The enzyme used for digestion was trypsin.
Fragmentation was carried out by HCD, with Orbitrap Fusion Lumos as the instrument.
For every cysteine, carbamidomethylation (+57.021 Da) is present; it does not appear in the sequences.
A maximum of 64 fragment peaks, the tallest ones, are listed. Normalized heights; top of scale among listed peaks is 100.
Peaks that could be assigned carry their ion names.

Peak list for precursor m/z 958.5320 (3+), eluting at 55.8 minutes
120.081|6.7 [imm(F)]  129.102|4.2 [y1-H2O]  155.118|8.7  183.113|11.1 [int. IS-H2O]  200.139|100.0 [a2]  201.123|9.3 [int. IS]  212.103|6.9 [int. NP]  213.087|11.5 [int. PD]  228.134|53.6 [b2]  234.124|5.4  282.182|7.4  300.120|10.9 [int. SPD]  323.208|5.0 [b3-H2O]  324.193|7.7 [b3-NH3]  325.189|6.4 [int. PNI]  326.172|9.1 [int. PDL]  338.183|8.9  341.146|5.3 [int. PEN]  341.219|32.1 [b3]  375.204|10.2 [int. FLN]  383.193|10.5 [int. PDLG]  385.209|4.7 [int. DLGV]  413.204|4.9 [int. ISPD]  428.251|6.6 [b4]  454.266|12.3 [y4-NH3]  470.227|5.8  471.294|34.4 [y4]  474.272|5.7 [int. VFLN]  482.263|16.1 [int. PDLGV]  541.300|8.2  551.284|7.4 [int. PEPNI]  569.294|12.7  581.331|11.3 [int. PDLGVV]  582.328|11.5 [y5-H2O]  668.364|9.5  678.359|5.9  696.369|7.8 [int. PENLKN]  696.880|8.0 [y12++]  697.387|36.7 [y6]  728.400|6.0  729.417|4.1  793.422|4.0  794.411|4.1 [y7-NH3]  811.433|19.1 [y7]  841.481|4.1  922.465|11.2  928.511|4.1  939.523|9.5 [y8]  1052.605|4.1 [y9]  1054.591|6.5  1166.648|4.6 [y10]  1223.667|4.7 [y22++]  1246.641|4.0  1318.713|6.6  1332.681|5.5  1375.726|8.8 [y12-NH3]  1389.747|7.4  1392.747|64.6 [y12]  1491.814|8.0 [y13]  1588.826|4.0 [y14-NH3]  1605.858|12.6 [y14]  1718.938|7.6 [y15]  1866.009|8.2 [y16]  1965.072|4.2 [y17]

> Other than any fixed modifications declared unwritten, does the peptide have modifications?
Nope.

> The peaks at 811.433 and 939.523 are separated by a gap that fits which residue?
The match is lysine (K): gap 128.090, residue mass 128.095.

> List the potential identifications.
NLISPDLGVVFLNVPENLKNPEPNIK
Conf.: very strong

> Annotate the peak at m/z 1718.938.
m/z 1718.938 is y15: the last 15 residues (LNVPENLKNPEPNIK), charge 1+.

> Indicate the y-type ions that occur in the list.
y4, y6, y7, y8, y9, y10, y12, y13, y14, y15, y16, y17 and y22.